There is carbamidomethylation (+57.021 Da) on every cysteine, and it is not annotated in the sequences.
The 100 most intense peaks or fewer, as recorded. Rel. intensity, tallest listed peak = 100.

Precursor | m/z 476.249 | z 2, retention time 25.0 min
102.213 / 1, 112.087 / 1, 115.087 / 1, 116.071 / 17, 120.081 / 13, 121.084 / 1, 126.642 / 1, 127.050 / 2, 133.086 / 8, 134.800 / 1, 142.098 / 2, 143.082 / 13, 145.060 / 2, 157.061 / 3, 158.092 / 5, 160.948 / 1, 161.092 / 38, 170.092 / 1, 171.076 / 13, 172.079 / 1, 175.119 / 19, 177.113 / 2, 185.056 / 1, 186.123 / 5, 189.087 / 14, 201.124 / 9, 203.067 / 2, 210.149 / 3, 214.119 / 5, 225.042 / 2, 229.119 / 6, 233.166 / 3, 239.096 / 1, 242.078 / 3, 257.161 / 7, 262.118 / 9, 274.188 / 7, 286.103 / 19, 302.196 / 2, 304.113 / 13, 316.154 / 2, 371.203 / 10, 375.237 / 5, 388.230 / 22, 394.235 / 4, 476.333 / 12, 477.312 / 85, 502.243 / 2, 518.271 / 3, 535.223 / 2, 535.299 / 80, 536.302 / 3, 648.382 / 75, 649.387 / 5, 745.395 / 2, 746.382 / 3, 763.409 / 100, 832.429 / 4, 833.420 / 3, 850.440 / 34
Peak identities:
- y1, 175.119
- y2, 274.188
- y3, 388.230
- y4, 535.299
- y5, 648.382
- y6, 763.409
- y7, 850.440
- b2, 189.087
- b3, 304.113
- y1-NH3, 158.092
- y2-NH3, 257.161
- y3-NH3, 371.203
- y4-NH3, 518.271
- y6-H2O, 745.395
- y6-NH3, 746.382
- y7-H2O, 832.429
- y7-NH3, 833.420
- b2-H2O, 171.076
- b3-H2O, 286.103
- a2, 161.092
- internal-SD-H2O, 185.056
- internal-NV-CO, 186.123
- internal-DL-CO, 201.124
- internal-SD, 203.067
- internal-NV, 214.119
- internal-DL, 229.119
- internal-FN, 262.118
- imm. R-NH3, 112.087
- imm. F, 120.081
- imm. F+i, 121.084
- b2-H2O+i, 172.079
- y4+i, 536.302
- y5+i, 649.387
Possible sequences:
- TSDLFNVR, firm
PTMs: none | Calculated monoisotopic mass: 950.4821 Da | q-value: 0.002 | Protein match: Carbohydrate binding domain cbm49 protein (ACA1_245650, L8GK98) | Protein positions: 238-245

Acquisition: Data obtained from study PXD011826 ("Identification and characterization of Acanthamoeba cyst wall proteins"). This one is from Acanthamoeba castellanii str. Neff. Cysts bead-beaten, cyst walls purified on Percoll gradient and membrane filtration, reduced, alkylated, trypsin or chymotrypsin digestion; C18 nanoUPLC, 2-40% ACN gradient 40 or 90 min, Q Exactive or Q Exactive HF, data-dependent. Conditions of this sample: strain: Neff; material: purified mature cyst walls. The digestion used trypsin.